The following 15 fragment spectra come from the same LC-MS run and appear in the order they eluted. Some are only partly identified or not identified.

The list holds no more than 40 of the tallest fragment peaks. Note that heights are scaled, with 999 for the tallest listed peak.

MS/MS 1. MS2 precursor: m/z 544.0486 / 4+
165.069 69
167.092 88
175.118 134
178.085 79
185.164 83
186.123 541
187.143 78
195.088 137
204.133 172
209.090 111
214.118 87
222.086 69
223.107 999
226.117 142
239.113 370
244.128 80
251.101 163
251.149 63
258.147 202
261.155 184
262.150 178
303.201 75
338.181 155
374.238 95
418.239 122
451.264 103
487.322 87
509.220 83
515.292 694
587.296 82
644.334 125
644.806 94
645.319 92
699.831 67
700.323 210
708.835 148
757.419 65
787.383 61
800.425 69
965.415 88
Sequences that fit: {"THVILH(cam)SNQKDENLLINK": "less likely", "THVILHSNQKD(cam)ENLLINK": "less likely", "THVILHSNQKDE(cam)NLLINK": "less likely"}
Ion assignments (top candidate):
165.069 69 ?
167.092 88 ?
175.118 134 ?
178.085 79 ?
185.164 83 ?
186.123 541 ?
187.143 78 ?
195.088 137 ?
204.133 172 ?
209.090 111 ?
214.118 87 ?
222.086 69 ?
223.107 999 ?
226.117 142 ?
239.113 370 b2
244.128 80 y2-NH3
251.101 163 ?
251.149 63 ?
258.147 202 ?
261.155 184 y2
262.150 178 ?
303.201 75 ?
338.181 155 b3
374.238 95 y3
418.239 122 ?
451.264 103 b4
487.322 87 y4
509.220 83 ?
515.292 694 ?
587.296 82 ?
644.334 125 ?
644.806 94 ?
645.319 92 ?
699.831 67 ?
700.323 210 ?
708.835 148 ?
757.419 65 ?
787.383 61 b13 2+
800.425 69 ?
965.415 88 ?

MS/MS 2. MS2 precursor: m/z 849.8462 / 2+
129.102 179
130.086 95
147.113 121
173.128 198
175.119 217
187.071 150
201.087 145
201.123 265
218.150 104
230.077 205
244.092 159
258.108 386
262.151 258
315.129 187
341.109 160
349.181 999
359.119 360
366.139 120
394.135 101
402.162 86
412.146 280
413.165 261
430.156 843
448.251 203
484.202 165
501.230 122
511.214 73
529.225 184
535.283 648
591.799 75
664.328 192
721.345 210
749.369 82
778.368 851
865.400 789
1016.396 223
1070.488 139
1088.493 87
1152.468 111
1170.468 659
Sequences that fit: {"DGGEAVPGC(triox)SGGESVSSR": "highly likely"}
Explained intensity: 81%
Ion assignments:
129.102 179 ?
130.086 95 ?
147.113 121 ?
173.128 198 ?
175.119 217 y1
187.071 150 internal GE
201.087 145 internal EA
201.123 265 ?
218.150 104 ?
230.077 205 b3
244.092 159 internal GGE
258.108 386 internal GEA
262.151 258 y2
315.129 187 internal GGEA
341.109 160 b4-H2O
349.181 999 y3
359.119 360 b4
366.139 120 ?
394.135 101 ?
402.162 86 a5
412.146 280 b5-H2O
413.165 261 ?
430.156 843 b5
448.251 203 y4
484.202 165 ?
501.230 122 a6
511.214 73 b6-H2O
529.225 184 b6
535.283 648 y5
591.799 75 ?
664.328 192 y6
721.345 210 y7
749.369 82 ?
778.368 851 y8
865.400 789 y9
1016.396 223 y10
1070.488 139 ?
1088.493 87 ?
1152.468 111 y12-H2O
1170.468 659 y12

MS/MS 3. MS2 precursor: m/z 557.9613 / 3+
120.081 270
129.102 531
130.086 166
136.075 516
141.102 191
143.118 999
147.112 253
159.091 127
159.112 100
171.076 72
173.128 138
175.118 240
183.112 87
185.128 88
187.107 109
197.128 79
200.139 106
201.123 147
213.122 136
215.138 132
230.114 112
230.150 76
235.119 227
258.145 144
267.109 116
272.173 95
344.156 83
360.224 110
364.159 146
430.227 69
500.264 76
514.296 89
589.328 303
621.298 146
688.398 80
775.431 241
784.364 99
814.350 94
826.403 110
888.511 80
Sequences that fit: {"ISPH(cam)EYLSVTQNVK": "less likely", "(cam)-ISPHEYLSVTQNVK": "less likely", "ISPHE(cam)YLSVTQNVK": "less likely"}
Ion assignments (top candidate):
120.081 270 ?
129.102 531 y1-H2O
130.086 166 y1-NH3
136.075 516 imm(Y)
141.102 191 ?
143.118 999 ?
147.112 253 y1
159.091 127 ?
159.112 100 ?
171.076 72 ?
173.128 138 a2
175.118 240 ?
183.112 87 b2-H2O
185.128 88 ?
187.107 109 ?
197.128 79 ?
200.139 106 ?
201.123 147 b2
213.122 136 ?
215.138 132 ?
230.114 112 ?
230.150 76 ?
235.119 227 ?
258.145 144 ?
267.109 116 ?
272.173 95 ?
344.156 83 internal TQN
360.224 110 y3
364.159 146 ?
430.227 69 ?
500.264 76 ?
514.296 89 ?
589.328 303 y5
621.298 146 b5
688.398 80 y6
775.431 241 y7
784.364 99 b6
814.350 94 ?
826.403 110 ?
888.511 80 y8

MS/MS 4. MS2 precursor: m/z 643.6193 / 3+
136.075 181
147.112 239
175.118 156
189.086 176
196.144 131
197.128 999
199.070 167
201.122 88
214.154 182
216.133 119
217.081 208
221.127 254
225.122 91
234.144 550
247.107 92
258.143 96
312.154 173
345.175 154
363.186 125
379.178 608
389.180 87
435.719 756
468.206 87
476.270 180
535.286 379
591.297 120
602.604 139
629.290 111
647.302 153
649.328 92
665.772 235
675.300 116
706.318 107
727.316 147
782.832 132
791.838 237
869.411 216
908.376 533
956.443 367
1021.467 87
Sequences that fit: {"QIEDYM(cam)ALSDDDLESK": "about even", "QIED(cam)YMALSDDDLESK": "less likely", "QIE(cam)DYMALSDDDLESK": "less likely"}
Ion assignments (top candidate):
136.075 181 imm(Y)
147.112 239 y1
175.118 156 ?
189.086 176 ?
196.144 131 ?
197.128 999 ?
199.070 167 ?
201.122 88 ?
214.154 182 a2
216.133 119 y2-H2O
217.081 208 ?
221.127 254 ?
225.122 91 b2-NH3
234.144 550 y2
247.107 92 ?
258.143 96 ?
312.154 173 ?
345.175 154 y3-H2O
363.186 125 y3
379.178 608 ?
389.180 87 ?
435.719 756 ?
468.206 87 b4-H2O
476.270 180 y4
535.286 379 ?
591.297 120 y5
602.604 139 ?
629.290 111 ?
647.302 153 ?
649.328 92 ?
665.772 235 ?
675.300 116 ?
706.318 107 y6
727.316 147 ?
782.832 132 ?
791.838 237 ?
869.411 216 ?
908.376 533 b7
956.443 367 ?
1021.467 87 b8

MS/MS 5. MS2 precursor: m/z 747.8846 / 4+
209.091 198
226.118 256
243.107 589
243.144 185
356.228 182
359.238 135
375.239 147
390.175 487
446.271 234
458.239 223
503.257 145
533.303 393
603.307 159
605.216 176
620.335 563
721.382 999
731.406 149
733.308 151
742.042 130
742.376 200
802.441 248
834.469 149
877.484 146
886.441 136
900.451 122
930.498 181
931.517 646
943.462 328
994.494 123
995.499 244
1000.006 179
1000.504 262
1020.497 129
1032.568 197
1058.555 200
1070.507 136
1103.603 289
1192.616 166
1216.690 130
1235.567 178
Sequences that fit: {"(cam)-ANFIKPYNDDPFVGHLATPITSSAVTR": "more likely than not"}
Ion assignments:
209.091 198 ?
226.118 256 ?
243.107 589 b2
243.144 185 ?
356.228 182 ?
359.238 135 ?
375.239 147 y3
390.175 487 b3
446.271 234 y4
458.239 223 ?
503.257 145 b4
533.303 393 y5
603.307 159 y6-NH3
605.216 176 internal PYNDD
620.335 563 y6
721.382 999 y7
731.406 149 ?
733.308 151 ?
742.042 130 ?
742.376 200 ?
802.441 248 ?
834.469 149 y8
877.484 146 y17 2+
886.441 136 ?
900.451 122 ?
930.498 181 ?
931.517 646 y9
943.462 328 b16 2+
994.494 123 ?
995.499 244 ?
1000.006 179 ?
1000.504 262 ?
1020.497 129 b18-H2O 2+
1032.568 197 y10
1058.555 200 ?
1070.507 136 ?
1103.603 289 y11
1192.616 166 ?
1216.690 130 y12
1235.567 178 b10

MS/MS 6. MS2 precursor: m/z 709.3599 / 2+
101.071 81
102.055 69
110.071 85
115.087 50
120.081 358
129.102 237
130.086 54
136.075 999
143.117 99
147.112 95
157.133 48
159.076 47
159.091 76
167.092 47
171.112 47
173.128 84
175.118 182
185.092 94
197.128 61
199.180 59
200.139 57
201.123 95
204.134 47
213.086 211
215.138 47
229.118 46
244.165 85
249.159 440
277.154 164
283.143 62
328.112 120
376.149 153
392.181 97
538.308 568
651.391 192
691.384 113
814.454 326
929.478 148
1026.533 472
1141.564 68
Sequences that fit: {"YLDPDYLPH(ox)LR": "about even", "YLDPDYLP(ox)HLR": "less likely"}
Ion assignments (top candidate):
101.071 81 ?
102.055 69 ?
110.071 85 imm(H)
115.087 50 ?
120.081 358 ?
129.102 237 ?
130.086 54 ?
136.075 999 imm(Y)
143.117 99 ?
147.112 95 ?
157.133 48 ?
159.076 47 ?
159.091 76 ?
167.092 47 ?
171.112 47 ?
173.128 84 ?
175.118 182 y1
185.092 94 internal DP-CO
197.128 61 ?
199.180 59 ?
200.139 57 ?
201.123 95 internal LD-CO
204.134 47 ?
213.086 211 internal DP
215.138 47 ?
229.118 46 internal LD
244.165 85 ?
249.159 440 a2
277.154 164 b2
283.143 62 ?
328.112 120 internal DPD
376.149 153 internal PDY
392.181 97 b3
538.308 568 y4
651.391 192 y5
691.384 113 ?
814.454 326 y6
929.478 148 y7
1026.533 472 y8
1141.564 68 y9

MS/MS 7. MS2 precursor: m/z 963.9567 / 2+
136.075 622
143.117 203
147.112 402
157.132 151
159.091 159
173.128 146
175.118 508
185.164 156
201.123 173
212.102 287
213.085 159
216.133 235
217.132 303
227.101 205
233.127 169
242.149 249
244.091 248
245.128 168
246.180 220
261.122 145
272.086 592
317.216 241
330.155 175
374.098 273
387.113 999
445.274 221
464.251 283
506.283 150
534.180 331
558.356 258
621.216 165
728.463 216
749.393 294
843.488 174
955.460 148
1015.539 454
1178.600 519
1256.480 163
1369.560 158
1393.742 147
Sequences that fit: {"(fo)-GDADFSKYGDDGILQAVK": "highly likely"}
Explained intensity: 58% | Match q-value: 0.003
Ion assignments:
136.075 622 imm(Y)
143.117 203 ?
147.112 402 y1
157.132 151 ?
159.091 159 ?
173.128 146 ?
175.118 508 ?
185.164 156 ?
201.123 173 ?
212.102 287 ?
213.085 159 ?
216.133 235 internal SK
217.132 303 ?
227.101 205 ?
233.127 169 ?
242.149 249 internal LQ
244.091 248 a3
245.128 168 ?
246.180 220 y2
261.122 145 ?
272.086 592 b3
317.216 241 y3
330.155 175 ?
374.098 273 ?
387.113 999 b4
445.274 221 y4
464.251 283 ?
506.283 150 ?
534.180 331 b5
558.356 258 y5
621.216 165 b6
728.463 216 y7
749.393 294 ?
843.488 174 y8
955.460 148 ?
1015.539 454 y10
1178.600 519 y11
1256.480 163 ?
1369.560 158 b13
1393.742 147 ?

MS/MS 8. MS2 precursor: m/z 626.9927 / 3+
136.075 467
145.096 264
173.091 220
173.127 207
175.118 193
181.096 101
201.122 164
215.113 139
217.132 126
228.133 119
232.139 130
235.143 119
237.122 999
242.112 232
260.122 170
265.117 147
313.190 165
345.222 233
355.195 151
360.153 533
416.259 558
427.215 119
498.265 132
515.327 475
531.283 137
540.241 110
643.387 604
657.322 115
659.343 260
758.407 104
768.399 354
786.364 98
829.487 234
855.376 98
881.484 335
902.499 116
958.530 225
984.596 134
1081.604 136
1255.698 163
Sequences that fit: no reliable match

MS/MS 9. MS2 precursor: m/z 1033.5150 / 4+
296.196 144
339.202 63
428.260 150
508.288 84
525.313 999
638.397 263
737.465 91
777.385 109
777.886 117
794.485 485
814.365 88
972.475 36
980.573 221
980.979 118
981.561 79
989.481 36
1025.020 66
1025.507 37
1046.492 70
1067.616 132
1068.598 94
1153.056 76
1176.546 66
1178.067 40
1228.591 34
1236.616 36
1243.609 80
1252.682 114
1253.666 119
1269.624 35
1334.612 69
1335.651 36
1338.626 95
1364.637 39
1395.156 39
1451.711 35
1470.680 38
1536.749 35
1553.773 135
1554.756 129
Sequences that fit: {"IVGPLATGETC(cam)HVVIDH(cam)EGNFPYWEGQSWGVIPPGVR": "less likely", "(cam)-IVGPLATGETC(cam)HVVIDHEGNFPYWEGQSWGVIPPGVR": "less likely", "IVGPLATGETC(cam)HVVID(cam)HEGNFPYWEGQSWGVIPPGVR": "less likely", "IVGPLATGETC(cam)HVVIDHE(cam)GNFPYWEGQSWGVIPPGVR": "less likely"}
Ion assignments (top candidate):
296.196 144 ?
339.202 63 internal GPLA
428.260 150 y4
508.288 84 y5-NH3
525.313 999 y5
638.397 263 y6
737.465 91 y7
777.385 109 ?
777.886 117 ?
794.485 485 y8
814.365 88 ?
972.475 36 ?
980.573 221 y9
980.979 118 ?
981.561 79 ?
989.481 36 ?
1025.020 66 ?
1025.507 37 ?
1046.492 70 ?
1067.616 132 y10
1068.598 94 ?
1153.056 76 ?
1176.546 66 ?
1178.067 40 ?
1228.591 34 ?
1236.616 36 b12
1243.609 80 ?
1252.682 114 y12
1253.666 119 ?
1269.624 35 ?
1334.612 69 ?
1335.651 36 b13
1338.626 95 ?
1364.637 39 ?
1395.156 39 ?
1451.711 35 ?
1470.680 38 ?
1536.749 35 ?
1553.773 135 ?
1554.756 129 ?

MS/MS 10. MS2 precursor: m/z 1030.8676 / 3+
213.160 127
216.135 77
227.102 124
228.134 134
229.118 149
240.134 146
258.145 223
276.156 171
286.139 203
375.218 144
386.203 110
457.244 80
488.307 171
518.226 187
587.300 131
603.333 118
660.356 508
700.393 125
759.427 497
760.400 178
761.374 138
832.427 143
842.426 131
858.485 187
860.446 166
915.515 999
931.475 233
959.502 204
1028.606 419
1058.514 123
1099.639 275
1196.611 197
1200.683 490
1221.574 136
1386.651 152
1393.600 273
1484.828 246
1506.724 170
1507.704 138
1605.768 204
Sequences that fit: no reliable match

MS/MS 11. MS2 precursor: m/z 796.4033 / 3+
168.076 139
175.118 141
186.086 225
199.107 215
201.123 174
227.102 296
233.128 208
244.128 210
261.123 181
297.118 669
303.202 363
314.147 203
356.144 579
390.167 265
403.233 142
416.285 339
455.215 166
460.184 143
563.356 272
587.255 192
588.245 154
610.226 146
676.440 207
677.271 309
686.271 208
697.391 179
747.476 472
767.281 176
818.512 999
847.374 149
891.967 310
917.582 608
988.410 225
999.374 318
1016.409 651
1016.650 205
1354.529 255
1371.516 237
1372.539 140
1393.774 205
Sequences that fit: {"QGQYQPYEPEEVVAALFIGVK with a sodium ion in place of a proton (+21.982 Da); the site is not settled": "highly likely"}
Ion assignments:
168.076 139 b2-H2O
175.118 141 ?
186.086 225 b2
199.107 215 internal EP-CO
201.123 174 ?
227.102 296 internal EP
233.128 208 internal PY-CO
244.128 210 ?
261.123 181 internal PY
297.118 669 b3-NH3
303.202 363 y3
314.147 203 b3
356.144 579 ?
390.167 265 internal PYE
403.233 142 internal AALF
416.285 339 y4
455.215 166 ?
460.184 143 b4-NH3
563.356 272 y5
587.255 192 b5-H2O
588.245 154 b5-NH3
610.226 146 ?
676.440 207 y6
677.271 309 ?
686.271 208 ?
697.391 179 y13 2+
747.476 472 y7
767.281 176 internal PYEPE(na)E
818.512 999 y8
847.374 149 b7-H2O
891.967 310 y16 2+
917.582 608 y9
988.410 225 ?
999.374 318 ?
1016.409 651 ?
1016.650 205 y10
1354.529 255 b11-NH3
1371.516 237 ?
1372.539 140 ?
1393.774 205 y13

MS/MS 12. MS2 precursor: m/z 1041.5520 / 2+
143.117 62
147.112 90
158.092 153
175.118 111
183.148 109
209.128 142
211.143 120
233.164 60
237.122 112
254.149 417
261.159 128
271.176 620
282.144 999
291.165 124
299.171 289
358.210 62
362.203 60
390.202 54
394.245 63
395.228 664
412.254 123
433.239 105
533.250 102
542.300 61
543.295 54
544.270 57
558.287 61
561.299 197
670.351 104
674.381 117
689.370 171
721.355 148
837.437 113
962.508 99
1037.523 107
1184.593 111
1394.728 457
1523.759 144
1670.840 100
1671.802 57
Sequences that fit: unassigned

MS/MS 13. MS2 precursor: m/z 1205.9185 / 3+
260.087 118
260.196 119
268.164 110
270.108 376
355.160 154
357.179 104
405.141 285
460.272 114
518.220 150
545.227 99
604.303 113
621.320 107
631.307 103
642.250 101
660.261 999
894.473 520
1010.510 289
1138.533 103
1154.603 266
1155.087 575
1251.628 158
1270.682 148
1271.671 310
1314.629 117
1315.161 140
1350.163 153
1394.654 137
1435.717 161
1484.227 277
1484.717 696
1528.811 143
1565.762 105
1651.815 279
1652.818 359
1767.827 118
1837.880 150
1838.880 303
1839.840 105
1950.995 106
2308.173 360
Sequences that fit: {"LLDGSYPGDAGFDPLFLADSQ(deam)ALLEDYRDAEIK": "highly likely"}
Explained intensity: 51% | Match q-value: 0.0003
Ion assignments:
260.087 118 internal DGS
260.196 119 y2
268.164 110 ?
270.108 376 internal PGD
355.160 154 ?
357.179 104 ?
405.141 285 ?
460.272 114 y4
518.220 150 ?
545.227 99 ?
604.303 113 ?
621.320 107 ?
631.307 103 b6-H2O
642.250 101 ?
660.261 999 ?
894.473 520 y7
1010.510 289 ?
1138.533 103 y9
1154.603 266 y20 2+
1155.087 575 ?
1251.628 158 y10
1270.682 148 ?
1271.671 310 ?
1314.629 117 ?
1315.161 140 ?
1350.163 153 ?
1394.654 137 ?
1435.717 161 y12
1484.227 277 y27 2+
1484.717 696 y27 2+ M+1
1528.811 143 ?
1565.762 105 y28 2+
1651.815 279 y14
1652.818 359 y14 M+1
1767.827 118 ?
1837.880 150 y16
1838.880 303 y16 M+1
1839.840 105 ?
1950.995 106 y17
2308.173 360 y20

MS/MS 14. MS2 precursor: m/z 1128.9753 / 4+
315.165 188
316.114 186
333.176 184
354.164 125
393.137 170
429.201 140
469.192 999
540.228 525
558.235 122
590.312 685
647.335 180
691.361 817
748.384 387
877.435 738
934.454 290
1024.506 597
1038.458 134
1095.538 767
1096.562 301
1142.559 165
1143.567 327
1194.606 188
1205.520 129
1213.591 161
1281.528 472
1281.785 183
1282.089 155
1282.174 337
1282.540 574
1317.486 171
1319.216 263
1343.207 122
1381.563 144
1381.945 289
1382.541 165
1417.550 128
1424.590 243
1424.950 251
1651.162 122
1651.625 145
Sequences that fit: no confident match

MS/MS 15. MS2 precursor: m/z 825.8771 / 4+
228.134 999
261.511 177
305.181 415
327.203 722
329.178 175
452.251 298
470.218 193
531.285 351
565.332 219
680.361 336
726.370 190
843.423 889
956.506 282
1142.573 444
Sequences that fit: {"(cam)-VAVFGVGDQQSYGDNFC(cam)DAAGELYDLFSAK": "about even"}
Ion assignments:
228.134 999 b2
261.511 177 ?
305.181 415 y3
327.203 722 b3
329.178 175 ?
452.251 298 y4
470.218 193 ?
531.285 351 b5
565.332 219 y5
680.361 336 y6
726.370 190 ?
843.423 889 y7
956.506 282 y8
1142.573 444 y10

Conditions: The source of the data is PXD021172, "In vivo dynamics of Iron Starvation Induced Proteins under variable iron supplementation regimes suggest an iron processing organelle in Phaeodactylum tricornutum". Taxonomy: Phaeodactylum tricornutum. Recorded for this sample: material: cells. Cleaved with trypsin. Which instrument? Q Exactive Plus.